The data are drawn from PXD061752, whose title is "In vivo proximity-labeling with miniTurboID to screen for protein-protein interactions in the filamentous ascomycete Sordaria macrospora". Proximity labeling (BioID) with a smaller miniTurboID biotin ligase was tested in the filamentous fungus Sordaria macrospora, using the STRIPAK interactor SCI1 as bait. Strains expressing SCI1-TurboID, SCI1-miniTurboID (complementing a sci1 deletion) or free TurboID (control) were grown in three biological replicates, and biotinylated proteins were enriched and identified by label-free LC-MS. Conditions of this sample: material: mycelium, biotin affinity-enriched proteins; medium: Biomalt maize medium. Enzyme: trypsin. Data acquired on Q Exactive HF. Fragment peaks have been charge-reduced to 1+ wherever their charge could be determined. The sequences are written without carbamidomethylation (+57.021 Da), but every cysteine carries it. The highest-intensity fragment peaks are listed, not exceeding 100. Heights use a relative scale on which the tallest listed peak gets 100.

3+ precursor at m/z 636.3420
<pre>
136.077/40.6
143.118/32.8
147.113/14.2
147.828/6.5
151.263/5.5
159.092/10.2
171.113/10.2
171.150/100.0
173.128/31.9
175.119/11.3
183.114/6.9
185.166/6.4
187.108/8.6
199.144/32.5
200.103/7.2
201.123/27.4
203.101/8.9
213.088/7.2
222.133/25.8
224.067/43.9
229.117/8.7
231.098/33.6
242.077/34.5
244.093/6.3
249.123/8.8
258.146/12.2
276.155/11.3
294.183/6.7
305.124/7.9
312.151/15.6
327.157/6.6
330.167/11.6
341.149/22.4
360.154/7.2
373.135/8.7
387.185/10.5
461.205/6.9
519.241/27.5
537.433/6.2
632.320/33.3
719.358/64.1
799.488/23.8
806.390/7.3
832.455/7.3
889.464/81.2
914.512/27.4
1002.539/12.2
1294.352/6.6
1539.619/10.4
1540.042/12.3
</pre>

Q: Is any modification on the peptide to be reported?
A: No modification to report.

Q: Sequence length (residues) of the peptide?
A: Residue count: 17.

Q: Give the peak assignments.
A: {"143.118": "internal-LG-CO", "147.113": "y1", "171.113": "internal-LG", "171.150": "a2", "173.128": "internal-VT-CO", "183.114": "internal-VT-H2O", "199.144": "b2", "201.123": "internal-VT", "203.101": "y3++", "213.088": "internal-TE-H2O", "229.117": "internal-EV", "231.098": "internal-TE", "244.093": "internal-NE", "249.123": "internal-FT", "258.146": "y2-H2O", "276.155": "y2", "330.167": "internal-VTE", "373.135": "internal-NEE", "387.185": "y3-H2O", "519.241": "y4", "632.320": "y5", "719.358": "y6", "806.390": "b7", "889.464": "y8", "1002.539": "y9"}

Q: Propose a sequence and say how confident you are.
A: VVTEFTEVLGLSLNEEK
Probability correct: 90%
Next best: n/a

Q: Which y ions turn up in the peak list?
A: y1, y2, y3, y4, y5, y6, y8 and y9.

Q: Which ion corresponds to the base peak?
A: That's a2 at m/z 171.150, in other words the first 2 residues (VV), charge 1+, minus CO.

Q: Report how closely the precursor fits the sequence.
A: We calculate m/z 636.3385, so the error is +5.6 ppm.

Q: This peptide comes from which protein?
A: Reverse transcriptase domain-containing protein (SMACR_06591, A0A8S8ZYK5), residues 541 to 557.